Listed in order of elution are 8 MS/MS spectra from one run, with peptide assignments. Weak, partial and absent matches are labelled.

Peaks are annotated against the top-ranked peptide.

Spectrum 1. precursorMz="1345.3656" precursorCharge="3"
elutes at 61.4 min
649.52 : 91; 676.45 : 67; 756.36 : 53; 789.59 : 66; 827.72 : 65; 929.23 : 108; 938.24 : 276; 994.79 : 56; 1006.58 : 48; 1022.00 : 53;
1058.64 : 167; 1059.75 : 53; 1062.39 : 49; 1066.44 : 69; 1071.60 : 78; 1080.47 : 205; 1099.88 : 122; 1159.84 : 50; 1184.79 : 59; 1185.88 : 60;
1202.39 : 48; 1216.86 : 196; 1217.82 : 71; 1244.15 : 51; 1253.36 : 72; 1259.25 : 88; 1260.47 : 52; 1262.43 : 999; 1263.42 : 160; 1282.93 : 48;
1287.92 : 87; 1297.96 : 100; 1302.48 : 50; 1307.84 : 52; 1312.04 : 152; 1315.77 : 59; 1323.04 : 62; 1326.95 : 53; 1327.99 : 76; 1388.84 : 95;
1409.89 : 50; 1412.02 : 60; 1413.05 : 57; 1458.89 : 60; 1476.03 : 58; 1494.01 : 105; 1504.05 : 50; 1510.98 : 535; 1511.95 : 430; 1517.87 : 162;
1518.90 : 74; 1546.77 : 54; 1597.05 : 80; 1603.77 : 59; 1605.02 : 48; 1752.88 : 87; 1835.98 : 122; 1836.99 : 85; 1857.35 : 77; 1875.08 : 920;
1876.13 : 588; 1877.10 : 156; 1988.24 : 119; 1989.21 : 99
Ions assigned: b13++ at 649.52, y6+ at 676.45, b15++ at 756.36, y7+ at 789.59, b8+ at 827.72, y18++ at 938.24, y19++ at 994.79, y10+ at 1058.64, y10+ 13C at 1059.75, b21++ at 1080.47, y21++ at 1099.88, y11+ at 1159.84, b12+ at 1184.79, b23++ at 1202.39, y12+ at 1216.86, y12+ 13C at 1217.82, y24-H2O++ at 1253.36, y24++ at 1262.43, b13+ at 1297.96, y25++ at 1312.04, y14+ at 1388.84, b14+ at 1412.02, b14+ 13C at 1413.05, b15-NH3+ at 1494.01, b15+ at 1510.98, b15+ 13C at 1511.95, y15+ at 1517.87, y15+ 13C at 1518.90, b18+ at 1835.98, b18+ 13C at 1836.99, y18+ at 1875.08, y18+ 13C at 1876.13, y19+ at 1988.24, y19+ 13C at 1989.21
Peptide call: AQGEKITVSNGVLNVPNNPIIPFIEGDGTGPDIWNAASK as its M+1 isotope
How sure: long shot
Runners-up: AQGEKITVSN(+0.98)GVLNVPNNPIIPFIEGDGTGPDIWNAASK [long shot]; AQGEKITVSNGVLNVPN(+0.98)NPIIPFIEGDGTGPDIWNAASK [long shot]; AQGEKITVSNGVLNVPNN(+0.98)PIIPFIEGDGTGPDIWNAASK [long shot]

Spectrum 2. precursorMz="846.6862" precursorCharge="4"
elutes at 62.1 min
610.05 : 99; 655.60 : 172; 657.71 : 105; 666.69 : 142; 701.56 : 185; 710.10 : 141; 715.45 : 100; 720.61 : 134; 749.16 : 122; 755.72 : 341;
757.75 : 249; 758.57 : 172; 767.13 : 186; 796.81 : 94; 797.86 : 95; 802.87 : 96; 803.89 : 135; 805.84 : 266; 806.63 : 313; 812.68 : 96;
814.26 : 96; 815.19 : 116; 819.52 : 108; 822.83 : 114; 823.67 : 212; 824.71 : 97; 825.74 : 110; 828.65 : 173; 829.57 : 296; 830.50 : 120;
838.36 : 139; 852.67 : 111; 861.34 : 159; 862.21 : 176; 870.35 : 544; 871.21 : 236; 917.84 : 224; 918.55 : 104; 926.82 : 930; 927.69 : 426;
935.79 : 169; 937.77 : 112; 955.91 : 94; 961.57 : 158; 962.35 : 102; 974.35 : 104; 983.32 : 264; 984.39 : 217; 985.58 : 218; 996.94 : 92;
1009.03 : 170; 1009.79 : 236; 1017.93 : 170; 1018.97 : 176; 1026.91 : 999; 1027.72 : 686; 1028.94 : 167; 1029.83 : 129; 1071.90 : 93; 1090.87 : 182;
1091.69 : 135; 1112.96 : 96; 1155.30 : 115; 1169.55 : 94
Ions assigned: y14++ at 755.72, y7+ at 838.36, y16++ at 870.35, y17++ at 926.82, y19++ at 1026.91
Peptide call: GLEMASKNSQDGISLIQ(+0.98)TAEGALTETHAILQR
How sure: long shot
Runners-up: GLEMASKNSQDGISLIQTAEGALTETHAILQR as its M+1 isotope [long shot]; GLEMASKNSQDGISLIQTAEGALTETHAILQ(+0.98)R [long shot]

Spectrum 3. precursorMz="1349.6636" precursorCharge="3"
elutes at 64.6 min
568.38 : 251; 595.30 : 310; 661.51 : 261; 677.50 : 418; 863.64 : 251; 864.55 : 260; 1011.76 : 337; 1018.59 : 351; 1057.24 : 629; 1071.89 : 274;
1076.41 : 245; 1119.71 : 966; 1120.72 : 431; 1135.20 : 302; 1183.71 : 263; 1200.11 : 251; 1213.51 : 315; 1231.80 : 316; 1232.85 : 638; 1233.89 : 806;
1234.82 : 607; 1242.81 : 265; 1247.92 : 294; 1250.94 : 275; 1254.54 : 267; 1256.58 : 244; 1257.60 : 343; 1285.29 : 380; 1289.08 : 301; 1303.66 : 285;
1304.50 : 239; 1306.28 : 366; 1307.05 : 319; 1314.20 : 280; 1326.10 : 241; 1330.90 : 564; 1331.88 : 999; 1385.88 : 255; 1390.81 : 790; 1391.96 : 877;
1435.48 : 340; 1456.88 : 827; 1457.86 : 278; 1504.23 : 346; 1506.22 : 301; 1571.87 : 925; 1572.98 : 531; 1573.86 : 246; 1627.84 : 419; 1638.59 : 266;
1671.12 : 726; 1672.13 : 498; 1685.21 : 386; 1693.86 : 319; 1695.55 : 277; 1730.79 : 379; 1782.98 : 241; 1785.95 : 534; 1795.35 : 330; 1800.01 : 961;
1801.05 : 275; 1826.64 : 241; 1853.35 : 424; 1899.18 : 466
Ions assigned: y6+ at 661.51, y9+ at 1018.59, y10+ at 1119.71, y10+ 13C at 1120.72, y11+ at 1232.85, y13+ at 1390.81, y35++ at 1853.35
Peptide call: ELVVQAGNTGTQDKATDLQ(+0.98)SIQDEISALTDEIDGISNR as its M+1 isotope
How sure: long shot
Runners-up: ELVVQAGNTGTQDKATDLQSIQ(+0.98)DEISALTDEIDGISNR as its M+1 isotope [long shot]; ELVVQ(+0.98)AGNTGTQ(+0.98)DKATDLQSIQDEISALTDEIDGISNR [long shot]; ELVVQ(+0.98)AGN(+0.98)TGTQDKATDLQSIQDEISALTDEIDGISNR [long shot]

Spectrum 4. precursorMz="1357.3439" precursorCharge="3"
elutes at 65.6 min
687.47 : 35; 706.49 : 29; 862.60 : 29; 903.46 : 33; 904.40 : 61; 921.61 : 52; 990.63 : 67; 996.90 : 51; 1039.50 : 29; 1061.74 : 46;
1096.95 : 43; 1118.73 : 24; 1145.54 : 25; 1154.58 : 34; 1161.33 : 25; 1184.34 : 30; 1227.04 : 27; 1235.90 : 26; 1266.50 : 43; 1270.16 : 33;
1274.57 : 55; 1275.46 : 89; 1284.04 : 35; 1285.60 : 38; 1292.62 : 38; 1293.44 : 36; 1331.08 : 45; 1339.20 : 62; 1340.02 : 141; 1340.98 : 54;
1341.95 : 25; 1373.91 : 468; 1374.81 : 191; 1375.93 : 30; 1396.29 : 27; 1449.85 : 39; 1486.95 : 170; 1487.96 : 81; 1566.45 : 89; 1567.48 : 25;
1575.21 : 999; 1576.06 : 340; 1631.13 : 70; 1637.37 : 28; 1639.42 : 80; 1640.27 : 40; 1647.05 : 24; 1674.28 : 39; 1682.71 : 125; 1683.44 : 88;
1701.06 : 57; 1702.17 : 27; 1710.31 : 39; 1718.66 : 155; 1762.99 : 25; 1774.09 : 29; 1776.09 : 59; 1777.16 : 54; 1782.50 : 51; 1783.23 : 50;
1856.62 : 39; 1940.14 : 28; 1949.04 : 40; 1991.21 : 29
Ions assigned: b6+ at 706.49, y8+ at 862.60, b8-H2O+ at 903.46, b8+ at 921.61, y10+ at 990.63, y11+ at 1061.74, b21++ at 1235.90, y24++ at 1275.46, y25++ or b23-H2O++ at 1340.02, y26++ at 1396.29, y29-H2O++ at 1566.45, y29++ at 1575.21, y30++ or b30-H2O++ at 1639.42, y31++ at 1682.71, y32++ at 1718.66, b15+ at 1762.99, y33++ at 1783.23, y34++ at 1856.62, b17+ at 1991.21
Peptide call: MNIFEASQPNFLEQLDLSKYTLLPN(+0.98)TAGASTAEEAVR
How sure: long shot
Runners-up: MNIFEASQPN(+0.98)FLEQLDLSKYTLLPNTAGASTAEEAVR [long shot]; MNIFEASQPNFLEQ(+0.98)LDLSKYTLLPNTAGASTAEEAVR [long shot]

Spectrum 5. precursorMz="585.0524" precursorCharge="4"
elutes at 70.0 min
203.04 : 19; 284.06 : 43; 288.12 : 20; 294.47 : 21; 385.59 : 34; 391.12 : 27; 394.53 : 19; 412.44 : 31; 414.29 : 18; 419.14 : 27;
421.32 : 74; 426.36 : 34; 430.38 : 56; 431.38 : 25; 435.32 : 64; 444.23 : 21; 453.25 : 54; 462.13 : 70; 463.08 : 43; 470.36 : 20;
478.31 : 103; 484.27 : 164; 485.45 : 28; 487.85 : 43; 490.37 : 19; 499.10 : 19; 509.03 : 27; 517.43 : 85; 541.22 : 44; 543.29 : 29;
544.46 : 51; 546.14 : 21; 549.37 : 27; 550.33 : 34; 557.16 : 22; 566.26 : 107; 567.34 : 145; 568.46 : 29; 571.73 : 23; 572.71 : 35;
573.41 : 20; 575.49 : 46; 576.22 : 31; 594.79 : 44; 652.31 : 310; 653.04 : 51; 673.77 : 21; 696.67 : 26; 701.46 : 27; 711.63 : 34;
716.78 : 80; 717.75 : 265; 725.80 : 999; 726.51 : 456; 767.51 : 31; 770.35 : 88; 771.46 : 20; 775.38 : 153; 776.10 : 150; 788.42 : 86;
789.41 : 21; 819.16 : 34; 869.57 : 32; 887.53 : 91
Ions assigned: b3+ at 288.12, y13+++ at 484.27, y14+++ at 517.43, b11-H2O++ at 566.26, y11++ at 594.79, y12++ at 652.31, b7+ at 701.46, y13-H2O++ at 716.78, y20+++ or y13-NH3++ at 717.75, y13++ at 725.80, b8-H2O+ at 770.35, b8-H2O+ 13C at 771.46, y14++ at 775.38, b8+ at 788.42, b8+ 13C at 789.41, y15++ at 819.16, b9+ at 887.53
Peptide call: DATKAVDSVFDTILDALKN(+0.98)GDK
How sure: likely

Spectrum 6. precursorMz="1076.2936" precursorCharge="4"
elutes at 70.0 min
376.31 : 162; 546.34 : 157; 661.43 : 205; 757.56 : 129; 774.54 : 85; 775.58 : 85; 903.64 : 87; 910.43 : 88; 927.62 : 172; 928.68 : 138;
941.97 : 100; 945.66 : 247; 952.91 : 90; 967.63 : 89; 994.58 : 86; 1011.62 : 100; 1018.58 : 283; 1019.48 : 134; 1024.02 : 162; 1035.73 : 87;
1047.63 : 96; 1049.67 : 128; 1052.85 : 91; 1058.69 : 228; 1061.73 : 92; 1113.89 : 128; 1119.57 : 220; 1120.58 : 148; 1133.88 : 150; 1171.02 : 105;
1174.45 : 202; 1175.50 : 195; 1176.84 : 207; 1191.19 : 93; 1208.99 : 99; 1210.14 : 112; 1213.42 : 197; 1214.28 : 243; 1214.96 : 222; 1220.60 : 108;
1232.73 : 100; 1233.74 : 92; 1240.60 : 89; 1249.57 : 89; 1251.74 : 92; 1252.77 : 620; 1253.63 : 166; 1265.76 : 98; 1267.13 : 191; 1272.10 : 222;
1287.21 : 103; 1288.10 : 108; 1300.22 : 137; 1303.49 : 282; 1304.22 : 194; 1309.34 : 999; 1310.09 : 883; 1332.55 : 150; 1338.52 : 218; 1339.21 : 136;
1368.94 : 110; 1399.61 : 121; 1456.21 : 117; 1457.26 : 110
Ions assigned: y3+ at 376.31, y5+ at 546.34, y6+ at 661.43, y7+ at 774.54, y8+ at 903.64, y9+ at 1018.58, y9+ 13C at 1019.48, b10-H2O+ or b20++ at 1049.67, b21++ at 1113.89, y10+ at 1119.57, y10+ 13C at 1120.58, y11+ at 1232.73, y11+ 13C at 1233.74, b35+++ at 1252.77, y23++ at 1267.13, b37+++ at 1309.34, b27++ at 1456.21
Peptide call: VRELVVQAGN(+0.98)TGTQDKATDLQSIQDEISALTDEIDGISNR as its M+1 isotope
How sure: very likely

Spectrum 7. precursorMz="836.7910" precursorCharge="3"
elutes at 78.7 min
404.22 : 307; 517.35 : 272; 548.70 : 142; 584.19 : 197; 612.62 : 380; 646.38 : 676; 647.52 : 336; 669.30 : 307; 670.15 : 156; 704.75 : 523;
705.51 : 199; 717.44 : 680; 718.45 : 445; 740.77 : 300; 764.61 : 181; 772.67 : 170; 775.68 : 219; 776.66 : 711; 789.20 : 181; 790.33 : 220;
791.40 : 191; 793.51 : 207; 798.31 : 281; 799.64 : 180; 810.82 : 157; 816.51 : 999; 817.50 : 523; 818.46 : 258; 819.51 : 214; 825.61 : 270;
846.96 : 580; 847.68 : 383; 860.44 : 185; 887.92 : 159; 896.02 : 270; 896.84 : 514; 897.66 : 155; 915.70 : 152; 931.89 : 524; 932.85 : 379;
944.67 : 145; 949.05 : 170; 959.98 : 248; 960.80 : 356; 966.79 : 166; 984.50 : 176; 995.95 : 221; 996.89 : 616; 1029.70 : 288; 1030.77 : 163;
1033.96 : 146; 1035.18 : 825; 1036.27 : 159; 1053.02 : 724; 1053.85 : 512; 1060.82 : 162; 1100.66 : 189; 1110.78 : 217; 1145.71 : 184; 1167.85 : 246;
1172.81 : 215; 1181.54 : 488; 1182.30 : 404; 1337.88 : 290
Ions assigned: y3+ at 404.22, y4+ at 517.35, y5+ at 646.38, y5+ 13C at 647.52, b13++ at 669.30, y6+ at 717.44, b15++ at 740.77, y22+++ at 775.68, y7+ at 816.51, y7+ 13C at 817.50, b17++ at 846.96, b18++ at 896.84, y8+ at 915.70, b20++ at 996.89, y9+ at 1029.70, y9+ 13C at 1030.77, b21++ at 1053.02, y10+ at 1100.66, b23++ or b11+ at 1167.85, b13+ at 1337.88
Peptide call: AIVVQ(+0.98)EAQKQAGIAANVVAEINDR
How sure: long shot
Runners-up: AIVVQEAQ(+0.98)KQAGIAANVVAEINDR [long shot]; AIVVQEAQKQ(+0.98)AGIAANVVAEINDR [long shot]

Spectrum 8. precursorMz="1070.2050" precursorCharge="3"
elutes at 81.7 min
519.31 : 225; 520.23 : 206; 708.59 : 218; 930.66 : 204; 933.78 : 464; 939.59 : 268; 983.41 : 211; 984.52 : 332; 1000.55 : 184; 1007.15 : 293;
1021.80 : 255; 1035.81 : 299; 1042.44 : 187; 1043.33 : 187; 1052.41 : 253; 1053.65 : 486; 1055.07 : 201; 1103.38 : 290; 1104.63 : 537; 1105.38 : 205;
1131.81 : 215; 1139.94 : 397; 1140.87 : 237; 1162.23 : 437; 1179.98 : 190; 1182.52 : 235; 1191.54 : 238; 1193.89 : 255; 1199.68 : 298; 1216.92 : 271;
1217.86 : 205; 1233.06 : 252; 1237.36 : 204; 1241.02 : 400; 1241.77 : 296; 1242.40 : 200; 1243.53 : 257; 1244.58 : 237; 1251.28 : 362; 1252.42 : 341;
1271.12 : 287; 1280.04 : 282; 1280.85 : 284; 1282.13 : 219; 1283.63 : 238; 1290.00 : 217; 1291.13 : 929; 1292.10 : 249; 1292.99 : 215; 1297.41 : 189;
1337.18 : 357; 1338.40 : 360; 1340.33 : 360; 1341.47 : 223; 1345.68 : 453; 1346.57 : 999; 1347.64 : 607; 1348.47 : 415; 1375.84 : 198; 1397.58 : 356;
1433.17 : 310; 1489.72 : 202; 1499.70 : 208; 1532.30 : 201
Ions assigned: y9++ at 519.31, y6+ at 708.59, b9+ or y16-H2O++ at 930.66, y16++ at 939.59, y19++ at 1104.63, y20++ at 1139.94, b12-NH3+ at 1199.68, y22++ at 1241.02, b23++ at 1251.28, b24++ at 1280.04, y23++ at 1291.13
Peptide call: GMDIVIVTTANTDEEARELLTQ(+0.98)VGMPFQ(+0.98)K
How sure: toss-up
Runners-up: GMDIVIVTTANTDEEARELLTQ(+0.98)VGMPFQK as its M+1 isotope [long shot]; GMDIVIVTTAN(+0.98)TDEEARELLTQ(+0.98)VGMPFQK [long shot]; GMDIVIVTTANTDEEARELLTQVGMPFQ(+0.98)K as its M+1 isotope [long shot]

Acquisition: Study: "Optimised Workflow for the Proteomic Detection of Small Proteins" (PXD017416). Organism(s): Bacillus subtilis subsp. subtilis str. 168. Recorded for this sample: strain: 168 trp+; material: cells (intracellular proteins); extract: Arg-C digest; method: LTQ Orbitrap Elite, CID. Precursor fragmentation: CID. Low-resolution MS/MS; allow 0.5 m/z on fragment masses.